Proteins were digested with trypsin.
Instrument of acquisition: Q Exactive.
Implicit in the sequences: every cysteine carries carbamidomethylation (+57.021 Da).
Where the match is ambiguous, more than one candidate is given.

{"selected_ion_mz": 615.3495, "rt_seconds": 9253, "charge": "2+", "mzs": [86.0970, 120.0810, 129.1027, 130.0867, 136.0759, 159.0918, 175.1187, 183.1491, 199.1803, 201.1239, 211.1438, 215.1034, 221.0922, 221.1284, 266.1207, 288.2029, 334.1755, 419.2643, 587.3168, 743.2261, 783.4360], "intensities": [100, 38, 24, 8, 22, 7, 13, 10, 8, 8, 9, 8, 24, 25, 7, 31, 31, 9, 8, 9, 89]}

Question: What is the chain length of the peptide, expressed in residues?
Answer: Number of residues: 11.

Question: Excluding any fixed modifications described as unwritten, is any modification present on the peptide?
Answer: No modification to report.

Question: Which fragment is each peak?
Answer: 175.1187: y1 +R, 288.2029: y2 +L, 587.3168: y5 +PSD, 783.4360: y7 +PV, 221.0922: b2 +YG, 334.1755: b3 +L, 183.1491: IP-CO internal, 211.1438: IP internal, 86.0970: imm. L/I, 136.0759: imm. Y

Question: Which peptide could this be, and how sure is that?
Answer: YGLIPVPSDLR
P(correct): 0.99

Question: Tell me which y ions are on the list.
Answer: y1, y2, y5 and y7.